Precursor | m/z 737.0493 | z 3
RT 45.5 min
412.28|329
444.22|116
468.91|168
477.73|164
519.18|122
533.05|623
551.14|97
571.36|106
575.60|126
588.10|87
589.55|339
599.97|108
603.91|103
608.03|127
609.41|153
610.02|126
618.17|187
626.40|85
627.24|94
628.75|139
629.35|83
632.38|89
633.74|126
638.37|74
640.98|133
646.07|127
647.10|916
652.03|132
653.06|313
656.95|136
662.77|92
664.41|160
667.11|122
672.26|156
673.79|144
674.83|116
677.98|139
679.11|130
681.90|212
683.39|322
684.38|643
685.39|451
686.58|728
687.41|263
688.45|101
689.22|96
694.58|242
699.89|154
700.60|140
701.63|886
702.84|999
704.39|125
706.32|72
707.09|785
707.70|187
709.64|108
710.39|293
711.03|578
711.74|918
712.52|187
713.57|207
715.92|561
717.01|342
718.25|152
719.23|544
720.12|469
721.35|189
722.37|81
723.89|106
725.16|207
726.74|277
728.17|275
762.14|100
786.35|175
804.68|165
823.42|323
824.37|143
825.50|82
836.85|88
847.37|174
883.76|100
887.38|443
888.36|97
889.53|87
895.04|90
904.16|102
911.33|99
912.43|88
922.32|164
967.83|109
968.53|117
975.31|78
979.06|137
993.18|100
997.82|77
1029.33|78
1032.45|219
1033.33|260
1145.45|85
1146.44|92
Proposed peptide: [+57.0215]-MREIVHIQIGQC[+57.0215]GNQIGAK
Est. probability: 30%
Alternatives: M[+57.0215]REIVHIQIGQC[+57.0215]GNQIGAK (prob. 20%); MREIVH[+57.0215]IQIGQC[+57.0215]GNQIGAK (prob. 20%); MRE[+57.0215]IVHIQIGQC[+57.0215]GNQIGAK (prob. 10%)
These differ only in where the modification sits.
Marked peaks (top candidate): b6++ or b10+++ = 412.28, b7++ = 468.91, b8++ = 533.05, b9++ = 589.55, b11++ = 681.90, b5 = 686.58, b12++ = 762.14, b6 = 823.42, b6 M+1 = 824.37, y8 or b14++ = 847.37, y9 = 975.31, y11 = 1145.45

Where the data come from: Digestion was done with trypsin. The experiment used CID for fragmentation. The fragment scans are low resolution (about ±0.5 m/z).